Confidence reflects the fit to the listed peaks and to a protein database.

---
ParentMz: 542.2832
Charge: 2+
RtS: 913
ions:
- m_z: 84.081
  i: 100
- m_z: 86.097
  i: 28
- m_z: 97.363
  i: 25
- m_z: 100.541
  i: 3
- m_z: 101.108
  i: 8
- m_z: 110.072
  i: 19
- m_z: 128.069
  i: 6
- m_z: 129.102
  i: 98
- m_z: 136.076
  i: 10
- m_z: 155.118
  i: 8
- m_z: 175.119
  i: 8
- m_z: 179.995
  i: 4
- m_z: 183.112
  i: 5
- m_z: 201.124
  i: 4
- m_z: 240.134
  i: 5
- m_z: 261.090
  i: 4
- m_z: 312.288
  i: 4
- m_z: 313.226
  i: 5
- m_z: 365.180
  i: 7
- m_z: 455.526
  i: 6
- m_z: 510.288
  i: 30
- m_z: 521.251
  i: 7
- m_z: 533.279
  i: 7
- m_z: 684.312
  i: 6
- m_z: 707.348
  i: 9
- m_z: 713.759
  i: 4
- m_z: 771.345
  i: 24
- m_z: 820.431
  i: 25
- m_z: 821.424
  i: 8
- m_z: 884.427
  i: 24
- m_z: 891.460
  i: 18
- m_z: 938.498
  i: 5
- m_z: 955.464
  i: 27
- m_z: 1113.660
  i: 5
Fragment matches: y1 175.119 | y4 521.251 | y5 684.312 | y6 771.345 | y7 884.427 | y8 955.464 | b3 313.226 | y6-CH4SO 707.348 | y7-CH4SO 820.431 | b2-NH3 183.112 | a1 101.108 | parent-CH4SO^2 510.288 | parent-H2O^2 533.279 | immonium K-NH3 84.081 | immonium L/I 86.097 | immonium Y 136.076
Top hit: KALSYAM(+15.99)QR [99%]
Modified residues: oxidation on M7
Chemical formula: C46H78N14O14S
Theoretical neutral mass: 1082.5543 Da
Precursor mass error: -2.2 ppm
Cleavages seen: 6 of 8
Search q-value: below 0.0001
Precursor neutral mass: 1082.552 Da

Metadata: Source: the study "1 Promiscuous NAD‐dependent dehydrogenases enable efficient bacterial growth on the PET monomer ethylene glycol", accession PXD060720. Derived from Paracoccus denitrificans SD1. Sample details: material: cells. Proteins were digested with trypsin. How were the spectra acquired? On Orbitrap Exploris 480, using HCD.